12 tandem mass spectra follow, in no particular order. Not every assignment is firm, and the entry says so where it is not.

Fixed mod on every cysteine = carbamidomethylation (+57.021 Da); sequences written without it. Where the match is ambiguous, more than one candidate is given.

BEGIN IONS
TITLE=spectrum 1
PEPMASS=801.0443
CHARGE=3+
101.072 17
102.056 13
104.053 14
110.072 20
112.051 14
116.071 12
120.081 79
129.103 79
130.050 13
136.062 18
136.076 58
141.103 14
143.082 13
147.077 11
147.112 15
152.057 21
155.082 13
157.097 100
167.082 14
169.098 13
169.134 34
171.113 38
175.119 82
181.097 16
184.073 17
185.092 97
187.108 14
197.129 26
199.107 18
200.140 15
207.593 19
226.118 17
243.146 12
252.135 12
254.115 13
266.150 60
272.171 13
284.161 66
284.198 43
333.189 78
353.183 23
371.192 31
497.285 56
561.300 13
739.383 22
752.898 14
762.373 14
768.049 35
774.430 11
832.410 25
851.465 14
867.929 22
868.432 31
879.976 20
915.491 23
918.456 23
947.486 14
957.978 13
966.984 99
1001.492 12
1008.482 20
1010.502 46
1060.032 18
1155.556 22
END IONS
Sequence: SPVSPTAGEFTFAPRQS[Phospho]LDSAR
How sure: moderate, 70%
Could also be: SPVSPTAGEFT[Phospho]FAPRQSLDSAR [very low, 15%]
Interpreted peaks (first sequence):
101.072  Imm-Q
102.056  Imm-E
120.081  Imm-F
141.103  int(AP-CO)
157.097  a2
167.082  b2-H2O
169.098  int(AP)
169.134  int(PV-CO)
171.113  int(PT-CO)
175.119  y1
181.097  int(PT-H2O)
185.092  b2
187.108  int(VS)
197.129  int(PV)
199.107  int(PT)
266.150  b3-H2O
284.161  b3
333.189  y3
353.183  b4-H2O
371.192  b4
561.300  y5
739.383  y13-H3PO4++
832.410  y15-H3PO4++
867.929  y16-H3PO4++
868.432  y16-H3PO4++ 13C
918.456  y17-H3PO4++
966.984  y18-H3PO4++
1010.502  y19-H3PO4++
1060.032  y20-H3PO4++

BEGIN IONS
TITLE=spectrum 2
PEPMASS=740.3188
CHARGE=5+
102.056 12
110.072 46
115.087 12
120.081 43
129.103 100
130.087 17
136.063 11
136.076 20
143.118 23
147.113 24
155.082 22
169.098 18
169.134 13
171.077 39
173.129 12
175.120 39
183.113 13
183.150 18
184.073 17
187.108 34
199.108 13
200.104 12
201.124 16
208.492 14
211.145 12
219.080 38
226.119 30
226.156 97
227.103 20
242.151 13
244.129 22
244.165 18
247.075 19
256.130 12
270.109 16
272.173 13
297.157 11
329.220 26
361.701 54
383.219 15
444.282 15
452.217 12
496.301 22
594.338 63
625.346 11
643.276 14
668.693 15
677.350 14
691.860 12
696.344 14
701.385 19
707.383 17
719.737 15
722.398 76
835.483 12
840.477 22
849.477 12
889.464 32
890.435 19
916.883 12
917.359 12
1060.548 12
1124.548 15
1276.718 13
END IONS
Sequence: DMDSATAAGLPGTSSGEQSGGGHHPGSMS[Phospho]DIPEIAHR
How sure: low, 50%
Could also be: DMDSATAAGLPGTSSGEQSGGGHHPGS[Phospho]MSDIPEIAHR [very low, 30%]; none of these [very low, 20%]
Interpreted peaks (first sequence):
102.056  Imm-E
110.072  Imm-H
175.120  y1
200.104  int(AAG)
219.080  a2
226.119  int(ATA-H2O)
242.151  int(AGL)
244.129  int(ATA)
247.075  b2
256.130  int(PGT)
361.701  y6++
383.219  y3
496.301  y4
625.346  y5
696.344  y13-H3PO4++
722.398  y6
835.483  y7
890.435  y17-H3PO4++

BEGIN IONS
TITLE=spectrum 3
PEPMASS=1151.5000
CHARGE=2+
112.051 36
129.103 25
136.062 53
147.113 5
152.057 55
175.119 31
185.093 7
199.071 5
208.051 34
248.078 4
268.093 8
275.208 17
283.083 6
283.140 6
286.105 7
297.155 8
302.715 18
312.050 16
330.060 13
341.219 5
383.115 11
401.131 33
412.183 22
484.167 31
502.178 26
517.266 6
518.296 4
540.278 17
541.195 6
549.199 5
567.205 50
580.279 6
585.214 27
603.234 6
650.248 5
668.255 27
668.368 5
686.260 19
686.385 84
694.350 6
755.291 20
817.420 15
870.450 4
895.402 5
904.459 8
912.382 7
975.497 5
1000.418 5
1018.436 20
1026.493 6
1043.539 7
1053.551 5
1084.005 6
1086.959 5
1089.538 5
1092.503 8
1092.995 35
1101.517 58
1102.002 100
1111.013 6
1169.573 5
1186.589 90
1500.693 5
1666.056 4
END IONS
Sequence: [Acetyl]-S[Phospho]SSDTTTSNIPNASMPAQDKK
How sure: low, 55%
Could also be: [Acetyl]-SSS[Phospho]DTTTSNIPNASMPAQDKK [very low, 15%]; [Acetyl]-SS[Phospho]SDTTTSNIPNASMPAQDKK [very low, 15%]; [Acetyl]-SSSDT[Phospho]TTSNIPNASMPAQDKK [very low, 5%]
Interpreted peaks (first sequence):
129.103  y1-H2O
147.113  y1
199.071  b2-H3PO4
275.208  y2
283.140  int(PNA)
286.105  b3-H3PO4
297.155  int(PAQ)
401.131  b4-H3PO4
412.183  int(PAQD)
502.178  b5-H3PO4
518.296  y4
540.278  int(PAQDK)
603.234  b6-H3PO4
668.368  y6-H2O
686.385  y6
817.420  y7
904.459  y8
975.497  y9
1018.436  b10-H3PO4
1089.538  y10
1169.573  y11-NH3
1186.589  y11

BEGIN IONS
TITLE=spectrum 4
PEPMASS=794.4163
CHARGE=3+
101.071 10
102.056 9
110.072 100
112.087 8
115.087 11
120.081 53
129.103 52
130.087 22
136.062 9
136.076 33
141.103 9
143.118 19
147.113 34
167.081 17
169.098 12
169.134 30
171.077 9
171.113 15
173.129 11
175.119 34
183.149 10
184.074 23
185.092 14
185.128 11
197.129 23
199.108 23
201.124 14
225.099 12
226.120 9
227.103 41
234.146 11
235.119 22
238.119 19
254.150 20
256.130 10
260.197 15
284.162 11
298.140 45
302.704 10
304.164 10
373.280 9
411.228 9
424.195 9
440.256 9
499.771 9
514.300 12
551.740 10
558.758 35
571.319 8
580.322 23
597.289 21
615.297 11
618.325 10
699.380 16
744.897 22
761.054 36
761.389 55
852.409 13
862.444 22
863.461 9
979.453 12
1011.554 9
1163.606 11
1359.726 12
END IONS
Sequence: GLPEALADPSAPVSTIYGAHTVSK
How sure: high, 90%
Interpreted peaks:
102.056  Imm-E
110.072  Imm-H
129.103  y1-H2O
130.087  y1-NH3
136.076  Imm-Y
143.118  a2
147.113  y1
171.113  b2
234.146  y2
238.119  int(PSA-H2O)
256.130  int(PSA)
284.162  int(PVS)
298.140  int(PEA)
571.319  y5
597.289  int(PEALAD)
699.380  y7
862.444  y8
1163.606  y11
1359.726  y13

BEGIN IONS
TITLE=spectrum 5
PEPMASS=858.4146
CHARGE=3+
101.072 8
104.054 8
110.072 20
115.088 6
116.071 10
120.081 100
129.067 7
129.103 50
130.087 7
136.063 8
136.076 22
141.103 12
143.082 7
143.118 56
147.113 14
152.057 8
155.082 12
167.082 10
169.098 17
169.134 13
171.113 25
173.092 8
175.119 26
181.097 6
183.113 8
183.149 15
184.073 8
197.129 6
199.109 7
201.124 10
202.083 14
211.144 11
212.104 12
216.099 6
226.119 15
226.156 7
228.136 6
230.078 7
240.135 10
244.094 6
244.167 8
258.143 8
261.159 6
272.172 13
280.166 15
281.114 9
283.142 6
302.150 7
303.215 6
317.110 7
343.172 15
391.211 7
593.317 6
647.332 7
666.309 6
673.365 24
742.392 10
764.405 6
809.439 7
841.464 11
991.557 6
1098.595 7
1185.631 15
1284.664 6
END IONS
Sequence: GLSNDNSLFATAVSSGLVS[Phospho]PSGERK
How sure: high, 90%
Interpreted peaks:
120.081  Imm-F
129.103  y1-H2O
130.087  y1-NH3
143.118  a2
147.113  y1
171.113  b2
240.135  b3-H2O
258.143  b3
303.215  y2
317.110  int(SND)
343.172  int(GER)
593.317  y12-H3PO4++
673.365  y6
742.392  y7-H3PO4
764.405  y16-H3PO4++
841.464  y8-H3PO4
1098.595  y11-H3PO4
1185.631  y12-H3PO4

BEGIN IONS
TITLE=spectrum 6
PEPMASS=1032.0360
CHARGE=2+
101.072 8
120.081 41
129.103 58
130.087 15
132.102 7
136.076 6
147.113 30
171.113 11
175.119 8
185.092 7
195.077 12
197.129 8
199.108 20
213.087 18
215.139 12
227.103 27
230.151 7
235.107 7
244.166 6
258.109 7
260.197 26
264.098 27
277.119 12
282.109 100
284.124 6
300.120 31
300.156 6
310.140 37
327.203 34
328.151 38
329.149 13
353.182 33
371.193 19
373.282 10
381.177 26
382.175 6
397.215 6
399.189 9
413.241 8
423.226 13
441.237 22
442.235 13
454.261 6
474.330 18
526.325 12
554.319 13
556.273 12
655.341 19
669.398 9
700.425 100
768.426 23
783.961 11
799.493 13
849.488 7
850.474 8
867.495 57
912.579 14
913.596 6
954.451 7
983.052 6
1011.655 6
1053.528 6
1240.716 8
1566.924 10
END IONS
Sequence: [Acetyl]-S[Phospho]TSVPTKNDVLVPETLLK
How sure: moderate, 75%
Could also be: [Acetyl]-STS[Phospho]VPTKNDVLVPETLLK [very low, 15%]; [Acetyl]-ST[Phospho]SVPTKNDVLVPETLLK [very low, 10%]
Interpreted peaks (first sequence):
129.103  y1-H2O
130.087  y1-NH3
147.113  y1
213.087  b2-H3PO4
260.197  y2
300.120  b3-H3PO4
310.140  int(PET-H2O)
327.203  int(PTK)
328.151  int(PET)
329.149  int(NDV)
373.282  y3
399.189  b4-H3PO4
441.237  int(PETL)
474.330  y4
554.319  int(PETLL)
556.273  int(PTKND)
655.341  int(PTKNDV)
700.425  y6
783.961  y14++
799.493  y7
912.579  y8
954.451  b9-H3PO4
983.052  parent-H3PO4++
1011.655  y9
1053.528  b10-H3PO4
1240.716  y11
1566.924  y14

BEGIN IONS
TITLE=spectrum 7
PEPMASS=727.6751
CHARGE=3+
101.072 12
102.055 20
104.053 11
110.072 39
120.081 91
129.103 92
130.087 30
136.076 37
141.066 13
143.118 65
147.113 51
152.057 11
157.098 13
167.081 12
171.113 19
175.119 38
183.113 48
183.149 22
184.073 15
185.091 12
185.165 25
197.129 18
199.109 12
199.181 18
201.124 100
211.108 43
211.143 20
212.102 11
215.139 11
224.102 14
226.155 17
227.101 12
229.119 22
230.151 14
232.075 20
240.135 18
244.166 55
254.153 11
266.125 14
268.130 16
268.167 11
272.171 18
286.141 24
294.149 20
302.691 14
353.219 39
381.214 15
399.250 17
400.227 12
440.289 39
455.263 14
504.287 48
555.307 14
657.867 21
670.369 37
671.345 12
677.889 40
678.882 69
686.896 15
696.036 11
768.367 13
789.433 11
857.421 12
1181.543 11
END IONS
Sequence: EVGIACLS[Phospho]PGFITHDPLM[Oxidation]K
How sure: high, 90%
Interpreted peaks:
102.055  a1
104.053  Imm-M
110.072  Imm-H
120.081  Imm-F
129.103  y1-H2O
130.087  y1-NH3
147.113  y1
201.124  a2
211.108  b2-H2O
229.119  b2
230.151  y2-CH4SO
268.130  b3-H2O
286.141  b3
294.149  y2
381.214  b4-H2O
440.289  y4-CH4SO
504.287  y4
857.421  y7

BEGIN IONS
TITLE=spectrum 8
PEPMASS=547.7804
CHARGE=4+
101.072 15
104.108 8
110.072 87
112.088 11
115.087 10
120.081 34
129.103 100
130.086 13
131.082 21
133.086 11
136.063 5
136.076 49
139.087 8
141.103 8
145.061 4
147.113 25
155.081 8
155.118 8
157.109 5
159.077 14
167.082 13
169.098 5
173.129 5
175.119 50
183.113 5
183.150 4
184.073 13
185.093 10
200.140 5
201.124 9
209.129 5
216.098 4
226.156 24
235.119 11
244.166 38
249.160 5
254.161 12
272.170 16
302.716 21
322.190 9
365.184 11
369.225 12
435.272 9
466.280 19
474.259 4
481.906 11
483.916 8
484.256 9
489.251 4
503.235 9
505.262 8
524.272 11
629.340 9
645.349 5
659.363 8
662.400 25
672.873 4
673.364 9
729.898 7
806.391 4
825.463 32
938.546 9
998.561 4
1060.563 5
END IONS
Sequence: KPS[Phospho]ISHTQRPMVIQSSSPK
How sure: low, 40%
Could also be: KPSIS[Phospho]HTQRPMVIQSSSPK [low, 40%]; KPSISHT[Phospho]QRPMVIQSSSPK [very low, 5%]; none of these [very low, 15%]
Interpreted peaks (first sequence):
101.072  Imm-Q
110.072  Imm-H
112.088  Imm-R-NH3
129.103  y1-H2O
130.086  y1-NH3
147.113  y1
209.129  b2-NH3
226.156  b2
244.166  y2
505.262  y5
729.898  y13++

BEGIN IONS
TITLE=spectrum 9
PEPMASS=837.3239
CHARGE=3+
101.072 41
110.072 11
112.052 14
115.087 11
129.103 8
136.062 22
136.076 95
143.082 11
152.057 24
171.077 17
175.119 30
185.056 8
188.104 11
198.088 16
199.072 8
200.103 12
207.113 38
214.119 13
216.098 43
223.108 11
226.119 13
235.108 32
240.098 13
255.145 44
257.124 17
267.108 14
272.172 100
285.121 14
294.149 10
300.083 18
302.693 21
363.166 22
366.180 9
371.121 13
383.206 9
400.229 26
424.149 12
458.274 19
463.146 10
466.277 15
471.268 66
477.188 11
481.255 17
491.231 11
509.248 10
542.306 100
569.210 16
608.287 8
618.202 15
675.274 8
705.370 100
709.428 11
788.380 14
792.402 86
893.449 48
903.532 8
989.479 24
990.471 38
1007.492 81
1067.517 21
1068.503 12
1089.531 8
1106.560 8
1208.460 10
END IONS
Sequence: YAQQS[Phospho]DYDS[Phospho]DAVNTSYAAQPR
How sure: moderate, 65%
Could also be: YAQQSDY[Phospho]DS[Phospho]DAVNTSYAAQPR [very low, 15%]; YAQQS[Phospho]DY[Phospho]DSDAVNTSYAAQPR [very low, 15%]
Interpreted peaks (first sequence):
101.072  Imm-Q
115.087  int(AA-CO)
136.076  Imm-Y
143.082  int(AA)
175.119  y1
188.104  int(NT-CO)
198.088  int(NT-H2O)
200.103  int(AQ)
207.113  a2
214.119  int(VN)
216.098  int(NT)
226.119  int(QP)
235.108  b2
255.145  y2-NH3
257.124  int(QQ)
272.172  y2
363.166  b3
383.206  y3-NH3
400.229  y3
471.268  y4
542.306  y5
675.274  b6-H3PO4
705.370  y6
792.402  y7
893.449  y8
989.479  y9-H2O
990.471  y9-NH3
1007.492  y9
1089.531  y10-NH3
1106.560  y10

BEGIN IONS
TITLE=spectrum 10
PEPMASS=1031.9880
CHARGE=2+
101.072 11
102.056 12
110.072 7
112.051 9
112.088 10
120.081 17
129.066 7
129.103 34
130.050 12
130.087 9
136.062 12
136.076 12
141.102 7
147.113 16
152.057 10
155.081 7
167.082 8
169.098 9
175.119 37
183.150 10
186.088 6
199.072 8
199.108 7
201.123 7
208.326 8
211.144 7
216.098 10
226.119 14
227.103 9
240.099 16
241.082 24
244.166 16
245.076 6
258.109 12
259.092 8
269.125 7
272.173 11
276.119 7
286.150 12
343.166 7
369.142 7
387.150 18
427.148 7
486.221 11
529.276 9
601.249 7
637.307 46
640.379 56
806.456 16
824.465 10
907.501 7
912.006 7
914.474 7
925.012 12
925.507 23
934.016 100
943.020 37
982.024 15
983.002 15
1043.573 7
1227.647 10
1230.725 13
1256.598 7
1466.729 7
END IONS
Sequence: REGPQS[Phospho]PLLTPS[Phospho]PGPLTR
How sure: low, 50%
Could also be: REGPQS[Phospho]PLLT[Phospho]PSPGPLTR [low, 40%]
Interpreted peaks (first sequence):
101.072  Imm-Q
102.056  Imm-E
112.088  Imm-R-NH3
175.119  y1
269.125  b2-NH3
286.150  b2
343.166  b3
637.307  b6-H3PO4
640.379  y6
806.456  y8-H3PO4
907.501  y9-H3PO4
983.002  parent-H3PO4++
1230.725  y12-H3PO4
1256.598  b11

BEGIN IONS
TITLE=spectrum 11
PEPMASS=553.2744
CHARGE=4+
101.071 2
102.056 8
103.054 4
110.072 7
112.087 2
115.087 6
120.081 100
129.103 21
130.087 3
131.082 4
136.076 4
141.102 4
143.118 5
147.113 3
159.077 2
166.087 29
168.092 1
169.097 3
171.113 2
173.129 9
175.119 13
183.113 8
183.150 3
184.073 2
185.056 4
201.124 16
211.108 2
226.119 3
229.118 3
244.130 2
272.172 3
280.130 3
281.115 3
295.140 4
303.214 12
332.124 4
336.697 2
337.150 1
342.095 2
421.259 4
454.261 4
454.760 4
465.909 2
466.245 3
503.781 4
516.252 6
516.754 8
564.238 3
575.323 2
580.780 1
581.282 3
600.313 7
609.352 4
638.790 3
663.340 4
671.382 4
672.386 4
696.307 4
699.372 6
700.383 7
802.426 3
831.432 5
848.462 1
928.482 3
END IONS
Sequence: EVSGISLDKTAT[Phospho]PPATSGDKR
How sure: low, 45%
Could also be: EVSGIS[Phospho]LDKTATPPATSGDKR [very low, 25%]; EVS[Phospho]GISLDKTATPPATSGDKR [very low, 10%]; EVSGISLDKT[Phospho]ATPPATSGDKR [very low, 10%]
Interpreted peaks (first sequence):
102.056  a1
112.087  Imm-R-NH3
175.119  y1
201.124  a2
211.108  b2-H2O
229.118  b2
303.214  y2
663.340  y6
831.432  y8
928.482  y9

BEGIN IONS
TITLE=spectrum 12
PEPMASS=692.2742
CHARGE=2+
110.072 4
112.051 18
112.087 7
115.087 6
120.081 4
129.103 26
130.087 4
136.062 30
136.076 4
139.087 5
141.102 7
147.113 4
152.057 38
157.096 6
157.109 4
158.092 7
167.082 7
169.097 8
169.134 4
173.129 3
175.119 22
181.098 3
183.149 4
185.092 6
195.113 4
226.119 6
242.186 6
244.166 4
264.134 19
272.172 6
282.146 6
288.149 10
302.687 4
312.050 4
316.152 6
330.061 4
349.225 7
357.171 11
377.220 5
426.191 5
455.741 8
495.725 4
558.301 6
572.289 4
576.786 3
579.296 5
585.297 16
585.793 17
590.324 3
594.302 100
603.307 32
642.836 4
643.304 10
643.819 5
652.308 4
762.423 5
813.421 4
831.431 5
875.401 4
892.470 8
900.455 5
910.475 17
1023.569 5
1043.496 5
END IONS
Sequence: RMS[Phospho]S[Phospho]ATGSLTGR
How sure: moderate, 65%
Could also be: RMS[Phospho]SAT[Phospho]GSLTGR [very low, 20%]; RMS[Phospho]SATGS[Phospho]LTGR [very low, 5%]
Interpreted peaks (first sequence):
112.087  Imm-R-NH3
157.109  y1-H2O
158.092  y1-NH3
175.119  y1
288.149  b2
357.171  b3-H3PO4
590.324  y6
762.423  y8
831.431  y9-H3PO4

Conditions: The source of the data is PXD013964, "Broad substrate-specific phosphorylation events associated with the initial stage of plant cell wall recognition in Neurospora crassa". Sampled organism(s): Neurospora crassa. Cleaved with trypsin. Instrument used: Q Exactive.